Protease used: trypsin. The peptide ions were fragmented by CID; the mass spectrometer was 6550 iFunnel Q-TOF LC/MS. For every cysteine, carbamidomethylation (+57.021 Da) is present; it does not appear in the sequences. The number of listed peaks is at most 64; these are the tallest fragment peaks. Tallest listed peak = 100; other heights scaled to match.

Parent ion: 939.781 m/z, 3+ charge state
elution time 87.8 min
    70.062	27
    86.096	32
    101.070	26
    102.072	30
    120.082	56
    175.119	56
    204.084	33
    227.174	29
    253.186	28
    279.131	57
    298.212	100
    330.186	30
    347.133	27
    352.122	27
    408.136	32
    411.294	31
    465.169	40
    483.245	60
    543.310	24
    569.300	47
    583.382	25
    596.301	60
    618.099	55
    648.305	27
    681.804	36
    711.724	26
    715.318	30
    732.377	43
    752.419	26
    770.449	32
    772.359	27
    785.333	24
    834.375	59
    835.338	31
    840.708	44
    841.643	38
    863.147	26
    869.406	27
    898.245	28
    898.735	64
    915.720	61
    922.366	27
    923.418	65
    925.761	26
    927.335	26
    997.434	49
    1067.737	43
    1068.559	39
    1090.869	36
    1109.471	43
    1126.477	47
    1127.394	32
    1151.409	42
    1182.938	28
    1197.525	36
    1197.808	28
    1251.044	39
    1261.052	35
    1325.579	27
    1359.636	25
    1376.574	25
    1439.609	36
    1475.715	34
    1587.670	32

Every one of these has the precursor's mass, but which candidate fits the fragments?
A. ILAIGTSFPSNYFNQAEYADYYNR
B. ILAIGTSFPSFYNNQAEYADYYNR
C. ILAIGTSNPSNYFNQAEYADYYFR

ILAIGTSNPSNYFNQAEYADYYFR, listed as C. Counting the matched b and y ions gives 4 for A, 4 for B and 13 for C.

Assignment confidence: 99%
Peak annotations:
b3 298.212
y6 834.375
y1 175.119
immonium F 120.082
y7 997.434
y8 1126.477
y21^3 840.708
y8-NH3 1109.471
b11 1068.559
y11 1439.609
y9 1197.525
b14-NH3 1475.715
immonium L/I 86.096
b8 770.449
b4 411.294
b2 227.174
y10 1325.579
y4 648.305
b8-H2O 752.419
immonium Q 101.070
y12-NH3^2 785.333